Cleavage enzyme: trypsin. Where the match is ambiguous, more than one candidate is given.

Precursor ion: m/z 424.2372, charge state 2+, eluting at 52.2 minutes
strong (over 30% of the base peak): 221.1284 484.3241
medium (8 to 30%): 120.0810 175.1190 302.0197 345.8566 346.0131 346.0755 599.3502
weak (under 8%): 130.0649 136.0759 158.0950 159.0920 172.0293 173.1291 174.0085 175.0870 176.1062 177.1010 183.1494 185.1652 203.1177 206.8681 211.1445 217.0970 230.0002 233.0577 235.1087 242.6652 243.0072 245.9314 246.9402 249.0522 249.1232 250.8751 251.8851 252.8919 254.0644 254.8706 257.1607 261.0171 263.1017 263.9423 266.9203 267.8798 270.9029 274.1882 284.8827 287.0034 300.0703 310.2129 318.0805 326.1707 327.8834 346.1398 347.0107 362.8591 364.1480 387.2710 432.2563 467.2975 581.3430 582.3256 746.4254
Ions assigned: 175.1190 -> y1+, 274.1882 -> y2+, 387.2710 -> y3+, 484.3241 -> y4+, 242.6652 -> y4++, 599.3502 -> y5+, 746.4254 -> y6+, 249.1232 -> b2+, 364.1480 -> b3+, 158.0950 -> y1-NH3+, 257.1607 -> y2-NH3+, 467.2975 -> y4-NH3+, 581.3430 -> y5-H2O+, 582.3256 -> y5-NH3+, 346.1398 -> b3-H2O+, 221.1284 -> a2+, 183.1494 -> int. PL-CO, 211.1445 -> int. PL, 235.1087 -> int. FD-CO, 263.1017 -> int. FD, 310.2129 -> int. PLV, 326.1707 -> int. DPL, 120.0810 -> imm. F
Possible peptides: {"TFDPLVR": "99%"}
Modified residues: none | Molecular formula: C39H62N10O11 | Theoretical neutral mass: 846.4600 Da | Backbone bonds with an ion: 6 of 6 | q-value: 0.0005